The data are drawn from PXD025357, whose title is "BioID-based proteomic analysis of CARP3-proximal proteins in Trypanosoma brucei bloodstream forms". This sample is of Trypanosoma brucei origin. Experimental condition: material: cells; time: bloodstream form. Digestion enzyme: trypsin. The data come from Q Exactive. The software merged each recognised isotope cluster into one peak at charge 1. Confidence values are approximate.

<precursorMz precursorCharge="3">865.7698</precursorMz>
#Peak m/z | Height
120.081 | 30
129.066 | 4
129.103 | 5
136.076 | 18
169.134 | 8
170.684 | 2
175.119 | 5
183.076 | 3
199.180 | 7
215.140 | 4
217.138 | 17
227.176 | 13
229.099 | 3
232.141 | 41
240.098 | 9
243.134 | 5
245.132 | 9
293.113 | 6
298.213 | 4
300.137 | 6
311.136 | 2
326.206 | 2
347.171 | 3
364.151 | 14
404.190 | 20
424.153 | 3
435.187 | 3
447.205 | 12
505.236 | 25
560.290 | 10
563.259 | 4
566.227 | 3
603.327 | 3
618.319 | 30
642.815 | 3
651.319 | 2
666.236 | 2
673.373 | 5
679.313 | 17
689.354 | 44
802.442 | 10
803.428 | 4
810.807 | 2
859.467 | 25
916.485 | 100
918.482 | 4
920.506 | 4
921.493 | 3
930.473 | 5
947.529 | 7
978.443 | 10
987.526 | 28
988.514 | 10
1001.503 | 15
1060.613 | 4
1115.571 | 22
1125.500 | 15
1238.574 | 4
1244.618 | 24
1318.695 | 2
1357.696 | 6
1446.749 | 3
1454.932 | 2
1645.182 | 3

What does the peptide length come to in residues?
Its length is 25 residues.

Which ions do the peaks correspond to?
175.119 = y1+ +R, 232.141 = y2+ +G, 347.171 = y3+ +D, 404.190 = y4+ +G, 505.236 = y5+ +T, 618.319 = y6+ +L, 689.354 = y7+ +A, 802.442 = y8+ +L, 859.467 = y9+ +G, 916.485 = y10+ +G, 987.526 = y11+ +A, 1115.571 = y12+ +Q, 1244.618 = y13+ +E, 1357.696 = y14+ +I, 245.132 = b2+ +LM, 679.313 = b6+, 978.443 = b9+ +PMA, 1125.500 = b10+ +F, 1238.574 = b11+ +L, 217.138 = a2+, 651.319 = a6+, 129.066 = internal AG, 199.180 = internal LI-CO, 215.140 = internal LT, 227.176 = internal LI, 229.099 = internal PM, 243.134 = internal IE, 293.113 = internal YE, 298.213 = internal LAL, 300.137 = internal APM, 364.151 = internal YEA, 424.153 = internal MYE, 435.187 = internal YEAA, 447.205 = internal PMAF, 560.290 = internal PMAFL, 673.373 = internal PMAFLI, 120.081 = F immonium, 136.076 = Y immonium

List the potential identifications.
LMYEAAPMAFLIEQAGGLALTGDGR
Confidence: very high
Competing matches: nothing close

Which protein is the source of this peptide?
fructose-bisphosphatase (Tb09.211.0540, Q38EA4), residues 280 to 304.

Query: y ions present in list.
y1, y2, y3, y4, y5, y6, y7, y8, y9, y10, y11, y12, y13 and y14.